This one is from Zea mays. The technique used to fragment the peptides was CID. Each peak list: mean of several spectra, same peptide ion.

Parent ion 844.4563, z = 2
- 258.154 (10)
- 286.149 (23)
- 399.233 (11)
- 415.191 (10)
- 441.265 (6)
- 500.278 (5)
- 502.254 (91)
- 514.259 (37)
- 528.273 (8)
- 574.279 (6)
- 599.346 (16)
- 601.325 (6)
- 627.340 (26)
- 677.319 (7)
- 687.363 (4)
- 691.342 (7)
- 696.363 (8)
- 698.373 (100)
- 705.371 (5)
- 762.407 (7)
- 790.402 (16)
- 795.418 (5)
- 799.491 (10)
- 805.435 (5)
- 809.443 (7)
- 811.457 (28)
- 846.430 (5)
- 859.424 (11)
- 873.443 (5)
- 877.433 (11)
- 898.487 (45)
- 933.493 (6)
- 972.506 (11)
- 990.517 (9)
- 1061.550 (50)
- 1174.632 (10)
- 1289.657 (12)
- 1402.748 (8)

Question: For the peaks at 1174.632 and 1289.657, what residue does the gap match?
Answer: Observed difference: 115.025. Matching residue: aspartate (D). Residue mass: 115.027.

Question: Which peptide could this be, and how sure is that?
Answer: VWLDIYSLPVPGSGGK (confidence 99%)

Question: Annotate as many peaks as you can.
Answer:
| m/z | ion |
|---|---|
| 258.154 | a2 |
| 286.149 | b2 |
| 399.233 | b3 |
| 415.191 | int(WLD) |
| 502.254 | y6 |
| 514.259 | b4 |
| 528.273 | int(WLDI) |
| 599.346 | a5 |
| 601.325 | y7 |
| 627.340 | b5 |
| 698.373 | y8 |
| 762.407 | a6 |
| 790.402 | b6 |
| 811.457 | y9 |
| 859.424 | b7-H2O |
| 877.433 | b7 |
| 898.487 | y10 |
| 972.506 | b8-H2O |
| 990.517 | b8 |
| 1061.550 | y11 |
| 1174.632 | y12 |
| 1289.657 | y13 |
| 1402.748 | y14 |